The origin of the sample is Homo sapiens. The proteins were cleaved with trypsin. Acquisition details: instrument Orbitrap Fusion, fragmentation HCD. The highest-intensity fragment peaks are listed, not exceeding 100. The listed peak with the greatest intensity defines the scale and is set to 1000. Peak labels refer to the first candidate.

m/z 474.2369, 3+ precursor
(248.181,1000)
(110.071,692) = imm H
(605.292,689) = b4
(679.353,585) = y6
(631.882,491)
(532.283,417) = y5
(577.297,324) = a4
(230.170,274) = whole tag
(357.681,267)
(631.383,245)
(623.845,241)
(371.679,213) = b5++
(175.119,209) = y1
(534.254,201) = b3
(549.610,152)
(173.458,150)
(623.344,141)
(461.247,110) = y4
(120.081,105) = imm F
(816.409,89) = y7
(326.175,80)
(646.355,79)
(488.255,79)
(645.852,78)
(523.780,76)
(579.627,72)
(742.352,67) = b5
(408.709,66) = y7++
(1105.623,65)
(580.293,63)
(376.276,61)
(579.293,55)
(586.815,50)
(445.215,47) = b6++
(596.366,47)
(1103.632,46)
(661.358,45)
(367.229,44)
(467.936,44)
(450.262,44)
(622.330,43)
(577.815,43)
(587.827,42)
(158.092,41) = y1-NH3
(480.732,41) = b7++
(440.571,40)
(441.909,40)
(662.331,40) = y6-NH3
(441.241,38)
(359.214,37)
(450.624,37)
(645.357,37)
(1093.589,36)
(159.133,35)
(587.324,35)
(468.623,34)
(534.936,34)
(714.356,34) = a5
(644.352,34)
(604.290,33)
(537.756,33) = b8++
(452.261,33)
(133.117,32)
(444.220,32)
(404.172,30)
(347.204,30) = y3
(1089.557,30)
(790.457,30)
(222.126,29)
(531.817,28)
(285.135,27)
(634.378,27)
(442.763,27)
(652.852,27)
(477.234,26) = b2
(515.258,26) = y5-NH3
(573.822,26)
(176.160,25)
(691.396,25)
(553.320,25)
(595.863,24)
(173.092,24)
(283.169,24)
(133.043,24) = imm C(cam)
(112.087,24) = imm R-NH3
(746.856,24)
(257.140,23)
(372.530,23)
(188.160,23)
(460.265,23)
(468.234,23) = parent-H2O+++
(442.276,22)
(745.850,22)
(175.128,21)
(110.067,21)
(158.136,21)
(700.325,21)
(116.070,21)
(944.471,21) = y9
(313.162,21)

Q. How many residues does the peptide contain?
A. A total of 11 residues.

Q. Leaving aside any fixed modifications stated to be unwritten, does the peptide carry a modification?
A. Yes, namely a TMT 6/10/11-plex tag on the N-terminus and carbamidomethylation on C2.

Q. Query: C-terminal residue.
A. R = arginine.

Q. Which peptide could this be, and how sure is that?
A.
1) (tmt)-SC(cam)GAHFANTAR	99%

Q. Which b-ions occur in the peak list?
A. b2, b3, b4, b5, b6, b7 and b8.